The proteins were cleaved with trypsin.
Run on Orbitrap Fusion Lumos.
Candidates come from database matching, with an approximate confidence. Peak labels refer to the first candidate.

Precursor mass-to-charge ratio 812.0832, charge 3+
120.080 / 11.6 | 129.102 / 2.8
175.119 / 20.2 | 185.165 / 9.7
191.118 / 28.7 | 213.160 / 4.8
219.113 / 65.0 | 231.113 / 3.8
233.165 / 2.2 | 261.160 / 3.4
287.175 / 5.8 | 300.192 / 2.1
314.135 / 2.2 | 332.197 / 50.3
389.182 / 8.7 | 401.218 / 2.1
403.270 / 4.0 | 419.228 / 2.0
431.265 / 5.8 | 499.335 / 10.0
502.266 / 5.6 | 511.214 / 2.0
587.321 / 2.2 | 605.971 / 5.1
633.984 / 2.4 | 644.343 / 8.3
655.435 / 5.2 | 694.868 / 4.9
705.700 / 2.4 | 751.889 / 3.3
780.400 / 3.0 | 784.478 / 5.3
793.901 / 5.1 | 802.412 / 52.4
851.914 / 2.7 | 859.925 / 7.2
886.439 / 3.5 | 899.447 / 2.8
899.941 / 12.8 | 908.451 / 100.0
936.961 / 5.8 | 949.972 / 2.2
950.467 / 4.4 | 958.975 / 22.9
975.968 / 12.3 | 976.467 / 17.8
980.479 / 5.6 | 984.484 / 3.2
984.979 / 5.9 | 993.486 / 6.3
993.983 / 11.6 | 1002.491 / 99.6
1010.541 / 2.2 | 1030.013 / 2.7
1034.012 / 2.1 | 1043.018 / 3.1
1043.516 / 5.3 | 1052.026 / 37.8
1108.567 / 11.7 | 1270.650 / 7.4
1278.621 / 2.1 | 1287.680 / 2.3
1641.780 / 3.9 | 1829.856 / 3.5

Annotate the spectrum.
y1 at 175.119; y4 at 499.335; y5 at 655.435; y6 at 784.478; y10 at 1287.680; y10²⁺ at 644.343; y11²⁺ at 694.868; y12²⁺ at 751.889; y13²⁺ at 802.412; y14²⁺ at 859.925; y15²⁺ at 908.451; y16²⁺ at 958.975; y17²⁺ at 1002.491; y18²⁺ at 1052.026; y19²⁺ at 1108.567; b2 at 219.113; b3 at 332.197; b4 at 431.265; y8-NH3 at 1010.541; y10-NH3 at 1270.650; y13-NH3²⁺ at 793.901; y15-H2O²⁺ at 899.447; y15-NH3²⁺ at 899.941; y16-H2O²⁺ at 949.972; y16-NH3²⁺ at 950.467; y17-H2O²⁺ at 993.486; y17-NH3²⁺ at 993.983; y18-H2O²⁺ at 1043.018; y18-NH3²⁺ at 1043.516; a2 at 191.118; a4 at 403.270; int. LV-CO at 185.165; int. LV at 213.160; int. FL-CO at 233.165; int. FL at 261.160; int. LVS at 300.192; int. TPD at 314.135; immonium F at 120.080

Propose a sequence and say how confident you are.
{"AFLVSTPDTNTPYNEERPVKR": "99%"}

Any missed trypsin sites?
No cut occurred after K20, so the count is 1.

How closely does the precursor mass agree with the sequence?
That is an error of -0.4 ppm, since the calculated m/z is 812.0836.

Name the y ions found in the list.
y1, y4, y5, y6, y10, y11, y12, y13, y14, y15, y16, y17, y18 and y19.